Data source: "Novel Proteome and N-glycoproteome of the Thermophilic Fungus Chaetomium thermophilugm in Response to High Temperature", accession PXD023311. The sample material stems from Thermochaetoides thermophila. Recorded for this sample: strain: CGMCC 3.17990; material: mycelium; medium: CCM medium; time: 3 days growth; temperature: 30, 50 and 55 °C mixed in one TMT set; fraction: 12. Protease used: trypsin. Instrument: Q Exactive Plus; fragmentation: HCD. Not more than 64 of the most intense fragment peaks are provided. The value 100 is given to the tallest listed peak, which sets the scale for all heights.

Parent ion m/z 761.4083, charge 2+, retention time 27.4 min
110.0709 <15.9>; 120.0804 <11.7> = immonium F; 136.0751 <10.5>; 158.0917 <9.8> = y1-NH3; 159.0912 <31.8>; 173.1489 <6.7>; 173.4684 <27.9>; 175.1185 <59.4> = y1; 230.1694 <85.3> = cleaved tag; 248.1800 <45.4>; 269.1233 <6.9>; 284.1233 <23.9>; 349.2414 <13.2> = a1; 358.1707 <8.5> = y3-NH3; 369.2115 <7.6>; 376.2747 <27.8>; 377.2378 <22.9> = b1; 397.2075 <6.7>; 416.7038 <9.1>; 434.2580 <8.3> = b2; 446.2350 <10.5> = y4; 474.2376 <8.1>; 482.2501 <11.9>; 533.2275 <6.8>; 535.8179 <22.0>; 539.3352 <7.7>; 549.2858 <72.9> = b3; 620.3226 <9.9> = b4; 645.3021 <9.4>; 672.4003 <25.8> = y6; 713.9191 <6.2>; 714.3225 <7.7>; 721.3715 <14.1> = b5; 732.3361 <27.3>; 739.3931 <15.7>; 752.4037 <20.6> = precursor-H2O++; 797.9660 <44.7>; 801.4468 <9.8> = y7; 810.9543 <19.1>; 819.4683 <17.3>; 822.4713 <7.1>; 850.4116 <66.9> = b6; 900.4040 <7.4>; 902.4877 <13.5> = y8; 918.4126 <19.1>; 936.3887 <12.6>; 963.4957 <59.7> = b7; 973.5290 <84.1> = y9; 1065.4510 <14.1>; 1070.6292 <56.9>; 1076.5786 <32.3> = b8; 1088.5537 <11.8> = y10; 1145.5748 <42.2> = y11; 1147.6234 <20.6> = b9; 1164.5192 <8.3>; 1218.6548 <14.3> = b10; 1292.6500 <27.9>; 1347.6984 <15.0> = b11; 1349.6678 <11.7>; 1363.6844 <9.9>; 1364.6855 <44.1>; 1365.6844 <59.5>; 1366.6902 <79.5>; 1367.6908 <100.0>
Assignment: (+229.16)-FGN(+0.98)ATELLAAER, firm
Elemental formula: C64[13C]4H109N16[15N]O22 | Monoisotopic mass: 1520.8038 Da | Backbone bonds with an ion: 11 of 11 | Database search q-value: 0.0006 | Measured neutral mass: 1520.802 Da | Residues the ladder does not order: none